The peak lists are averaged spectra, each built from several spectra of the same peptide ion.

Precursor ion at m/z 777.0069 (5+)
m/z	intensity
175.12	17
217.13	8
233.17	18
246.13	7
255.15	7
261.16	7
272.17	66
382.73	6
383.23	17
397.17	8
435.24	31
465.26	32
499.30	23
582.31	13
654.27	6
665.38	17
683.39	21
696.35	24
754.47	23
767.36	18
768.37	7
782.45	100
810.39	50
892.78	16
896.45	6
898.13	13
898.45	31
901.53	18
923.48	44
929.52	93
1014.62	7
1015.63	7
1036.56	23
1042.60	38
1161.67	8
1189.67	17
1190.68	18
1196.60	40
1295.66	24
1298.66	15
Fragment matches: y1 175.12 | internal FI-CO 233.17 | y2-NH3 255.15 | internal FI 261.16 | y2 272.17 | b8-H2O(2+) 382.73 | internal PPSD 397.17 | y3 435.24 | b9(2+) 465.26 | b5 499.30 | y4 582.31 | internal PPSDEQ 654.27 | b7-H2O 665.38 | b7 683.39 | y5 696.35 | a8 754.47 | b8 782.45 | y6 810.39 | y24(3+) 898.13 | y24(3+) iso1 898.45 | a9 901.53 | y7 923.48 | b9 929.52 | a10 1014.62 | a10 iso1 1015.63 | y8 1036.56 | b10 1042.60 | a11 1161.67 | b11 1189.67 | b11 iso1 1190.68 | y9 1196.60 | y10 1295.66
ID: RTVAAPSVFIFPPSDEQLKSGTASVVC[+57.0215]LLNNFYPR (0.90)
Formula: C176H274N46O51S
Calculated monoisotopic mass: 3879.9982 Da
Intensity explained: 90%
Bonds covered: 16 of 34

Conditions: The data were collected using HCD fragmentation.